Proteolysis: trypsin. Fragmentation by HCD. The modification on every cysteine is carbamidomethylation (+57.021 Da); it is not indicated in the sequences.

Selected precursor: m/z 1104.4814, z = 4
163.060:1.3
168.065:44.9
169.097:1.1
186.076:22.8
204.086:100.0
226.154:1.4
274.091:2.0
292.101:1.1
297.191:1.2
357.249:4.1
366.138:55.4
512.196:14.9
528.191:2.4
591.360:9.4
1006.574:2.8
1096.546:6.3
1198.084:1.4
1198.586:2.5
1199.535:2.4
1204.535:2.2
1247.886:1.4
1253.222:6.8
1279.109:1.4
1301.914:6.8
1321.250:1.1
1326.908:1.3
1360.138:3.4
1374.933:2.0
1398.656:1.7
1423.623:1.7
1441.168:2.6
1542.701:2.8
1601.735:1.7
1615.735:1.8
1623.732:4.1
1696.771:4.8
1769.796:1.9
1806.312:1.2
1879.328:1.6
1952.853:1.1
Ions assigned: y(3)+ 357.25, y(5)+ 591.36, b(2)+ 169.10, b(3)+ 297.19, b(13)+ 1398.66, b(15)-NH3+ 1615.74, oxonium HexNAc-2H2O 168.07, oxonium HexNAc-H2O 186.08, oxonium HexNAc 204.09, oxonium NeuAc-H2O 274.09, oxonium NeuAc 292.10, oxonium HexHexNAc 366.14, oxonium HexHexNAcFuc 512.20, oxonium Hex2HexNAc 528.19, Y1++ 1096.55, Y2++ 1198.08, Y3++ 1279.11, Y4++ 1360.14, Y5++ 1441.17, internal PK 226.15, Y2++ M+1 1198.59
Candidates, best first:
1) APKPVEMVEN(HexNAc5Hex6Fuc1NeuAc1)STDPHPIK picked at isotope +1, strong
Matched intensity: 85%
Bonds covered: 4 of 17
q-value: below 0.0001